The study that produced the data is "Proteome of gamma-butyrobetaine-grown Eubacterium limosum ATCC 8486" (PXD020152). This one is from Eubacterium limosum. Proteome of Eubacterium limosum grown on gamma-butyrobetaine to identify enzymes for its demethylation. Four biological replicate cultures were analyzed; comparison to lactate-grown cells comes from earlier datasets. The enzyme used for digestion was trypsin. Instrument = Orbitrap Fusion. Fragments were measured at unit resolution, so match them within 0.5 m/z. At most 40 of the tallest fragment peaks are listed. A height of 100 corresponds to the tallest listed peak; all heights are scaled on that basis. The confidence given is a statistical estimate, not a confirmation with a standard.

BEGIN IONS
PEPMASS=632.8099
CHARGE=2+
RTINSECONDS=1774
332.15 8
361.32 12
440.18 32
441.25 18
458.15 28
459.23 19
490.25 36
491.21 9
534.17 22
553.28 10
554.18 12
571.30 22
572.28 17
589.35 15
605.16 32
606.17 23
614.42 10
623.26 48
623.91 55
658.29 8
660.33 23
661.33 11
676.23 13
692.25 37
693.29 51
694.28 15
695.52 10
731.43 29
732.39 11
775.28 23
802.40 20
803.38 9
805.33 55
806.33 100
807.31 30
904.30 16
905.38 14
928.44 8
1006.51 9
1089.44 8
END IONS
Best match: DTDMAAAVETLK - near certain
Monoisotopic mass: 1263.6017 Da
Explained intensity: 40%
Bond coverage: 7 of 11
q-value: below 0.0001
Neutral mass: 1263.605 Da
Stretches of unproven order: D1-D3, T10-K12
Annotated peaks:
mz,ion
361.32,y(3)
490.25,y(4)
589.35,y(5)
660.33,y(6)
731.43,y(7)
802.40,y(8)
332.15,b(3)
534.17,b(5)
605.16,b(6)
676.23,b(7)
775.28,b(8)
904.30,b(9)
571.30,y(5)-H2O
658.29,b(7)-H2O
623.91,precursor-H2O^2+
491.21,y(4) M+1
661.33,y(6) M+1
732.39,y(7) M+1
803.38,y(8) M+1